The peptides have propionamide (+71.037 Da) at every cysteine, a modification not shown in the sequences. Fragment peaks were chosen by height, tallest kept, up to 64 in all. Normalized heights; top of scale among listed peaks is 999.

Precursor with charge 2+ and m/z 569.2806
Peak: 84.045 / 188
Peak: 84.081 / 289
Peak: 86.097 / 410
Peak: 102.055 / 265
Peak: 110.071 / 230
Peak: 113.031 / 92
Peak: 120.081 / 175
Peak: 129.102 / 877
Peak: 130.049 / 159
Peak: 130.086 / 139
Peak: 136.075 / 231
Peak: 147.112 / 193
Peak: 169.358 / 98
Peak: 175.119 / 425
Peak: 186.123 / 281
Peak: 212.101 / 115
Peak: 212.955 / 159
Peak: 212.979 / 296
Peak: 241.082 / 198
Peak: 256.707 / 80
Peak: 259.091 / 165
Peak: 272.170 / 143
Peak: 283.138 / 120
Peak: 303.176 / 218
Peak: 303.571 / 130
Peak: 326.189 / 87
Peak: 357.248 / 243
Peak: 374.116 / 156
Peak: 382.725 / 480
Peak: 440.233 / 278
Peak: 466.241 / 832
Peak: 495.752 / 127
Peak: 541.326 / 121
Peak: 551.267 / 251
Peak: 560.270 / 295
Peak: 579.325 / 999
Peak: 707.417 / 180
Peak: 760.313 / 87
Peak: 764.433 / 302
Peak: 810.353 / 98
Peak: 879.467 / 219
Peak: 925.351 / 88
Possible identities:
1. (fo)-TEDGKIYQR (confidence 0.90)
Monoisotopic mass: 1136.5462 Da | Explained intensity: 64% | Cleavages seen: 8 of 8 | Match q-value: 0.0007 | From protein: Succinate dehydrogenase [ubiquinone] flavoprotein subunit, mitochondrial (SDHA, P31039) | Location: 164-172 | Measured neutral mass: 1136.547 Da
Fragment assignments:
84.045,imm E-18
84.081,imm K-17
86.097,imm L/I
102.055,a1
130.049,b1
136.075,imm Y
175.119,y1
186.123,int(GK)
241.082,b2-18
259.091,b2
303.176,y2
374.116,b3
382.725,y6^2+
440.233,y7^2+
466.241,y3
495.752,y8-18^2+
560.270,precursor-18^2+
579.325,y4
707.417,y5
764.433,y6
879.467,y7

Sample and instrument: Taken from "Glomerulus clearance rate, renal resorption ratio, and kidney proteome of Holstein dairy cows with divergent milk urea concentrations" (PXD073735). The sample was taken from Bos taurus. Experimental condition: strain: German Holstein; material: kidney cortex and medulla; medium: total mixed ration, 15% crude protein. Cleaved with trypsin. Source instrument: Q Exactive HF.